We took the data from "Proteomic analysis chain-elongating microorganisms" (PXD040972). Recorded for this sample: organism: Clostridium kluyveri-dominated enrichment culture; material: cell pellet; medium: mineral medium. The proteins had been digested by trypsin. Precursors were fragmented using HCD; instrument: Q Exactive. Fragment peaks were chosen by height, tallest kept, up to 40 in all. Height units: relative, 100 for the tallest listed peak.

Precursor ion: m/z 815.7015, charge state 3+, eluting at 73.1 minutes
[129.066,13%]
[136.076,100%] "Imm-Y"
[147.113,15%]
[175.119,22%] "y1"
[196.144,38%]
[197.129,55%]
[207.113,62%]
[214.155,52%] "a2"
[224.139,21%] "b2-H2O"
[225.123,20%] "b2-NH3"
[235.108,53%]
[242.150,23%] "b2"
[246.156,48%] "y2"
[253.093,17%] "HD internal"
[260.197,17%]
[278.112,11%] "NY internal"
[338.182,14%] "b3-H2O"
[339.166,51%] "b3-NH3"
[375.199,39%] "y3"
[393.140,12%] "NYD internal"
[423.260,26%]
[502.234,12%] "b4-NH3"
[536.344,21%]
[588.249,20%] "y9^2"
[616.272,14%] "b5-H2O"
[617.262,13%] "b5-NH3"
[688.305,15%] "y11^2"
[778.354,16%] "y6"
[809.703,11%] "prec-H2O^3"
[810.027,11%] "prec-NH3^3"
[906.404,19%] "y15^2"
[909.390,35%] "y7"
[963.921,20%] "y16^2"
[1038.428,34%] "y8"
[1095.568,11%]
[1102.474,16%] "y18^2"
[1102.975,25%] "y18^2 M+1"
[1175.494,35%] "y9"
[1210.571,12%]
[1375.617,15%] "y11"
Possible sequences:
- QLNYDAIHDTVHEMC[Carbamidomethyl]KDEAR	0.99
PTMs: carbamidomethylation on C15
Molecular formula: C101H157N31O36S2
Intensity explained: 70%
Observed mass: 2444.083 Da